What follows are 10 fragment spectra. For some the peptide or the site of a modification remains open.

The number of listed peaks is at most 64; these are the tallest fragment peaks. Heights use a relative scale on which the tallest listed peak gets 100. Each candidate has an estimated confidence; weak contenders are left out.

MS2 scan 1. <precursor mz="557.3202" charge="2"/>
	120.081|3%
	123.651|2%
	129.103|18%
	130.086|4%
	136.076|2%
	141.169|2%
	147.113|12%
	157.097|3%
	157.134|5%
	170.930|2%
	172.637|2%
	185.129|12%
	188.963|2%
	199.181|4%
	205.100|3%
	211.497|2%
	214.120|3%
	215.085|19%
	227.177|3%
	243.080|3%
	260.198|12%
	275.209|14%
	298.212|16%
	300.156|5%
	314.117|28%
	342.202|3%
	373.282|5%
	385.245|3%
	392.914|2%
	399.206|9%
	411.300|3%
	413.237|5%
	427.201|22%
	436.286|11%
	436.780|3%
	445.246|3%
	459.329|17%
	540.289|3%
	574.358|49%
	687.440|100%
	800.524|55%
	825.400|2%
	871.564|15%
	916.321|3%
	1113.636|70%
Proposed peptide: C[Pyro-carbamidomethyl]VALLDALKK
Estimated confidence: 75%
Close rivals: n/a
Annotated peaks: 129.103: y1-H2O, 130.086: y1-NH3, 147.113: y1, 157.134: AL-CO internal, 185.129: AL internal, 199.181: LL-CO internal, 215.085: a2, 227.177: LL internal, 243.080: b2, 275.209: y2, 298.212: ALL internal, 300.156: LDA internal, 314.117: b3, 342.202: LLD internal, 399.206: a4, 413.237: ALLD internal, 427.201: b4, 436.286: y8^2, 459.329: y4, 540.289: b5, 574.358: y5, 687.440: y6, 800.524: y7, 871.564: y8, 1113.636: p

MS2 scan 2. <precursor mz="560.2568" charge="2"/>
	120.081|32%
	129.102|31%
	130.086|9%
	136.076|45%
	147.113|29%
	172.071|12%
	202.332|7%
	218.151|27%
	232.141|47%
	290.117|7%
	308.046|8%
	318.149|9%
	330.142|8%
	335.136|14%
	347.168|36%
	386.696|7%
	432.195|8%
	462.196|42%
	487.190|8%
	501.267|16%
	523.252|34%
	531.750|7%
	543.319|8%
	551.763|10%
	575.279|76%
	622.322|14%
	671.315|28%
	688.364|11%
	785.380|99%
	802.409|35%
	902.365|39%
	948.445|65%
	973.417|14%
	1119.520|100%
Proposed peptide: GNYYVPGEAK with a sodium ion in place of a proton (+21.982 Da) (unlocalised)
Estimated confidence: 90%
Close rivals: n/a
Annotated peaks: 129.102: y1-H2O, 130.086: y1-NH3, 136.076: Y immonium, 147.113: y1, 172.071: b2, 218.151: y2, 335.136: b3, 523.252: y5, 531.750: y9^2, 622.322: y6, 785.380: y7, 902.365: b8, 948.445: y8, 973.417: b9, 1119.520: p

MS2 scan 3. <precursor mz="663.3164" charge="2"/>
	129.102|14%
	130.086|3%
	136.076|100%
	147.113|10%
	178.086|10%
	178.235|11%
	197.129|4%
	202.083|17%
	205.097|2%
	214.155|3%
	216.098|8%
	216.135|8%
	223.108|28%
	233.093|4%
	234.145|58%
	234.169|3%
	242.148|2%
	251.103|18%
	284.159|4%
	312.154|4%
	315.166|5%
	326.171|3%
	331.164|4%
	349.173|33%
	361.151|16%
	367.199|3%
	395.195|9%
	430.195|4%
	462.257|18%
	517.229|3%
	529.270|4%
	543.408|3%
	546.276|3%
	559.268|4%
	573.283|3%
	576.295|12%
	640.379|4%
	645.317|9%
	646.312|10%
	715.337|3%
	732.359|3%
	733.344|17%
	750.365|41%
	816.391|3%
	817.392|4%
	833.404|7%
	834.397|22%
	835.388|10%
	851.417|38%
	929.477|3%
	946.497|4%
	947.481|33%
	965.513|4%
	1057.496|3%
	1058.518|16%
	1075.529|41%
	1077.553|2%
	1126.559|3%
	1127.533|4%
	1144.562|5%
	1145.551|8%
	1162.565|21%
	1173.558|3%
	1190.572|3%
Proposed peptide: unidentified

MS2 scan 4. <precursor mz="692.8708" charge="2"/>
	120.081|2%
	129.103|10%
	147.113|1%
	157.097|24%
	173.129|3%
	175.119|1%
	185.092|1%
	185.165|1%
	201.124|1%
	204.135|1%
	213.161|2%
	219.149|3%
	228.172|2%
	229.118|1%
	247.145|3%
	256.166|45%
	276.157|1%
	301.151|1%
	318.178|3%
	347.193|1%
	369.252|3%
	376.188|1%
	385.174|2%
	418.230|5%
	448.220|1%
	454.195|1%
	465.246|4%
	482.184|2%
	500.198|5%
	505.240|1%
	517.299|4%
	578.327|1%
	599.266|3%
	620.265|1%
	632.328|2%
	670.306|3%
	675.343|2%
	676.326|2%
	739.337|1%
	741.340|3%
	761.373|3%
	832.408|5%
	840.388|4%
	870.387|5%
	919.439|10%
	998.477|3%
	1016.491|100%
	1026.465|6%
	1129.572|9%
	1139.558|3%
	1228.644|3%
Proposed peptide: [Carbamyl]-IVLPSAEDVAAEK
Estimated confidence: 85%
Close rivals: n/a
Annotated peaks: 129.103: a1, 147.113: y1, 157.097: b1, 185.092: PS internal, 185.165: VL-CO internal, 213.161: VL internal, 228.172: a2, 256.166: b2, 276.157: y2, 347.193: y3, 369.252: b3, 385.174: PSAE internal, 418.230: y4, 500.198: PSAED internal, 517.299: y5, 599.266: PSAEDV internal, 632.328: y6, 761.373: y7, 832.408: y8, 919.439: y9, 998.477: y10-H2O, 1016.491: y10, 1129.572: y11, 1228.644: y12

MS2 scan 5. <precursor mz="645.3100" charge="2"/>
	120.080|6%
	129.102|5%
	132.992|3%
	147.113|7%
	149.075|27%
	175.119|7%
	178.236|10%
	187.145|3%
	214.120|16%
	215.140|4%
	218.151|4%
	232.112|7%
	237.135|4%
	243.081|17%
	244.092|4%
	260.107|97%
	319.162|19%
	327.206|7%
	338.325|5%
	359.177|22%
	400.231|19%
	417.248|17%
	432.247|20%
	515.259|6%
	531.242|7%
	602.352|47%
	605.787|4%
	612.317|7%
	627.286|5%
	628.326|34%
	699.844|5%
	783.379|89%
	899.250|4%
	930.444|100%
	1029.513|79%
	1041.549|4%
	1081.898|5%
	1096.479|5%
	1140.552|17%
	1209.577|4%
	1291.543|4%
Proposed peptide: MQVFHNDIER via the M+1 peak
Estimated confidence: 99%
Close rivals: n/a
Annotated peaks: 120.080: F immonium, 175.119: y1, 232.112: a2, 243.081: b2-NH3, 260.107: b2, 359.177: b3, 417.248: y3, 515.259: y8^2, 783.379: y6, 930.444: y7, 1029.513: y8, 1140.552: y9-NH3

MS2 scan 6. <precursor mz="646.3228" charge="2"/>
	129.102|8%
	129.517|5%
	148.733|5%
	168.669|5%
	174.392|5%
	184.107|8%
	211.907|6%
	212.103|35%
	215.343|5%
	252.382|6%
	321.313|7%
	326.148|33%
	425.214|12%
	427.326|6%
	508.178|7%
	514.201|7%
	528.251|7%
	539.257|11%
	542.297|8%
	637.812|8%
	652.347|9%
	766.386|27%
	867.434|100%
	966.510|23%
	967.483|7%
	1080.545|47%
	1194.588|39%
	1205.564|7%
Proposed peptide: PNNVTNLNSYR
Estimated confidence: 99%
Close rivals: n/a
Annotated peaks: 184.107: a2, 212.103: b2, 326.148: b3, 425.214: b4, 539.257: y4, 637.812: p-NH3^2, 652.347: y5, 766.386: y6, 867.434: b8, 966.510: y8, 1080.545: y9, 1194.588: y10

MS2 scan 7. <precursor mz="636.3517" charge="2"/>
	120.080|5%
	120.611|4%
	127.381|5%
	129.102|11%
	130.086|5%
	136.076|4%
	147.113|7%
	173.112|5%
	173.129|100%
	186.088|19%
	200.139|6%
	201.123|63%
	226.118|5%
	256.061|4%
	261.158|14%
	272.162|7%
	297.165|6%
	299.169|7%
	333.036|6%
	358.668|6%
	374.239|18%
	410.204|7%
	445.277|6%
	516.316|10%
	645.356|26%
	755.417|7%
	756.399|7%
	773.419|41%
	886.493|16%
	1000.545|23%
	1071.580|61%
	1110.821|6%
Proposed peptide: SIANLQEAALNK
Estimated confidence: 99%
Close rivals: n/a
Annotated peaks: 129.102: y1-H2O, 130.086: y1-NH3, 147.113: y1, 173.129: a2, 186.088: AN internal, 201.123: b2, 261.158: y2, 272.162: b3, 299.169: IAN internal, 374.239: y3, 445.277: y4, 516.316: y5, 645.356: y6, 755.417: y7-H2O, 756.399: b7, 773.419: y7, 886.493: y8, 1000.545: y9, 1071.580: y10

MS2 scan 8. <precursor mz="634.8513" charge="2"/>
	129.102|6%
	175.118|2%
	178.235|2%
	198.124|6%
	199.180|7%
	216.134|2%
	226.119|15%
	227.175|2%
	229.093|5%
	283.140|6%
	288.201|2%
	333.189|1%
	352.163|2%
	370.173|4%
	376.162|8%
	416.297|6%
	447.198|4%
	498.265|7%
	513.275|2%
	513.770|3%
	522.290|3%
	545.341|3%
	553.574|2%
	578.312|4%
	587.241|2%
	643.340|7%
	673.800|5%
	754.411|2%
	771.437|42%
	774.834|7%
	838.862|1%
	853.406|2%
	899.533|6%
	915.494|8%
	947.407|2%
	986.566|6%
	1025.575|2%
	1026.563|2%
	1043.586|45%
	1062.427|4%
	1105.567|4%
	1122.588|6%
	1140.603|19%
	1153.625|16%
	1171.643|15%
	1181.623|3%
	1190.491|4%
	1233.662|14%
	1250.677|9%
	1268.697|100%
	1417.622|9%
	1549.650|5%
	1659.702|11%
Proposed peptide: PQGSKPEELRK
Estimated confidence: 99%
Close rivals: n/a
Annotated peaks: 129.102: y1-H2O, 198.124: a2, 216.134: SK internal, 226.119: b2, 283.140: b3, 352.163: b4-H2O, 370.173: b4, 416.297: y3, 498.265: b5, 545.341: y4, 754.411: y6-NH3, 771.437: y6, 853.406: b8, 899.533: y7, 986.566: y8, 1025.575: y9-H2O, 1026.563: y9-NH3, 1043.586: y9, 1105.567: b10-NH3, 1122.588: b10, 1153.625: y10-H2O, 1171.643: y10, 1268.697: p

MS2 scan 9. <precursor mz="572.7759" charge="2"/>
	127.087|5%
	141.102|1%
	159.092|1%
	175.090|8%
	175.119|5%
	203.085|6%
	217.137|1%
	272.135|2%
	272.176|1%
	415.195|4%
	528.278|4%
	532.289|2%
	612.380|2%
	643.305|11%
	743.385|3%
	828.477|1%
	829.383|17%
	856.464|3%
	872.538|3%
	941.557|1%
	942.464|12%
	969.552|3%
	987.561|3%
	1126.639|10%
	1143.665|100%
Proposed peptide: AMLWDLND[Dehydrated]GK
Estimated confidence: 85%
Close rivals: n/a
Annotated peaks: 159.092: W immonium, 175.090: a2, 203.085: b2, 415.195: y4, 528.278: y5, 643.305: y6, 829.383: y7, 942.464: y8

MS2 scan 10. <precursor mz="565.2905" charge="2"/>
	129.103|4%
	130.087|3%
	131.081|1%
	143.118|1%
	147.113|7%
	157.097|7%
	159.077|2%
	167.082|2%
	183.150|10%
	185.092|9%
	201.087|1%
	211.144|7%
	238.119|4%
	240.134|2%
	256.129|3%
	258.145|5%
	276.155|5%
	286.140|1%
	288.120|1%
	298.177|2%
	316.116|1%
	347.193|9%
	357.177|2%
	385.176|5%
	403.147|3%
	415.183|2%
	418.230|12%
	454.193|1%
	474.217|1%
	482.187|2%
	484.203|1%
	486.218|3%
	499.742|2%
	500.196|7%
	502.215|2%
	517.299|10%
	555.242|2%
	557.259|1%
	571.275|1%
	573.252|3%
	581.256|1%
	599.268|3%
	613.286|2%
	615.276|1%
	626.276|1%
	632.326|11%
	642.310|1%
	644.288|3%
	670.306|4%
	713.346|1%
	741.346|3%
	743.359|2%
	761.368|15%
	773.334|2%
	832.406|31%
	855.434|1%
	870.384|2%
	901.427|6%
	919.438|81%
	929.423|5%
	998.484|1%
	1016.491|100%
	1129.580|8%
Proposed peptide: LPSAEDVAAEK
Estimated confidence: 99%
Close rivals: n/a
Annotated peaks: 129.103: y1-H2O, 130.087: y1-NH3, 131.081: SA-CO internal, 147.113: y1, 157.097: PS-CO internal, 159.077: SA internal, 167.082: PS-H2O internal, 183.150: a2, 185.092: PS internal, 201.087: AE internal, 211.144: b2, 238.119: PSA-H2O internal, 256.129: PSA internal, 258.145: y2-H2O, 276.155: y2, 286.140: DVA internal, 288.120: SAE internal, 298.177: b3, 316.116: AED internal, 347.193: y3, 357.177: DVAA internal, 403.147: SAED internal, 415.183: AEDV internal, 418.230: y4, 499.742: y10-H2O^2, 500.196: PSAED internal, 517.299: y5, 599.268: PSAEDV internal, 613.286: b6, 632.326: y6, 743.359: y7-H2O, 761.368: y7, 832.406: y8, 901.427: y9-H2O, 919.438: y9, 998.484: y10-H2O, 1016.491: y10, 1129.580: p

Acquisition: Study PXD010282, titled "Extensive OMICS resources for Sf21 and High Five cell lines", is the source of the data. The study covers Spodoptera frugiperda and Trichoplusia ni. Digestion was done with trypsin. Fragment m/z values are singly charged equivalents where a charge could be assigned, and as recorded otherwise.